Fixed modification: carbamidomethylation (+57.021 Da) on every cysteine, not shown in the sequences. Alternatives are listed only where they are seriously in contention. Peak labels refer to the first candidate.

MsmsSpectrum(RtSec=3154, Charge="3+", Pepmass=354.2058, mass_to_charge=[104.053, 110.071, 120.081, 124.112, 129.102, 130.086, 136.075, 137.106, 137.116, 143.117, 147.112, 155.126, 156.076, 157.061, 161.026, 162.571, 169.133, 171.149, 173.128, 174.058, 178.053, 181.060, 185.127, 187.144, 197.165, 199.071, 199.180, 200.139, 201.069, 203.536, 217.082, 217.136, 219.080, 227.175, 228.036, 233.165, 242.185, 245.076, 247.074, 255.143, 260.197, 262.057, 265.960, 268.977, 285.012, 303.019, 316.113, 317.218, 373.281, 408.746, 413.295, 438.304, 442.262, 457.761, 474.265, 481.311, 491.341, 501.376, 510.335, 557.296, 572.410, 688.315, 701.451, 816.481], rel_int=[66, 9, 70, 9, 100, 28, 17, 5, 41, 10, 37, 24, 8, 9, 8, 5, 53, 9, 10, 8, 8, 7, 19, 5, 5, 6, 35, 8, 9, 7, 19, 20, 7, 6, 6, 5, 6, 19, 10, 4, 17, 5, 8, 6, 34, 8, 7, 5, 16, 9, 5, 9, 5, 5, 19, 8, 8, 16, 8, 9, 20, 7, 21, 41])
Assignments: 104.053 imm. M | 129.102 y(1)-H2O | 130.086 y(1)-NH3 | 147.112 y(1) | 187.144 y(3)²⁺ | 217.136 a(2) | 242.185 y(2)-H2O | 260.197 y(2) | 316.113 internal DEA | 373.281 y(3) | 408.746 y(7)²⁺ | 474.265 y(8)²⁺ | 501.376 y(4) | 572.410 y(5) | 701.451 y(6) | 816.481 y(7)
Putative peptide: LMDEAKILK
Assignment confidence: 99%
Molecular formula: C47H85N11O14S
Error: -4.0 ppm
Explained intensity: 41%
Backbone bonds with an ion: 8 of 8
Protein: Lymphokine-activated killer T-cell-originated protein kinase (PBK, Q96KB5)
Residues: 82-90
Neutral mass: 1059.596 Da

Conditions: The sample was obtained from Homo sapiens. Conditions of this sample: material: UPS1 protein standard spike-in; dose: 100 fmol UPS1; method: Q Exactive shotgun LC-MS/MS. Proteins were subjected to digestion with trypsin. Note that fragmentation was by HCD.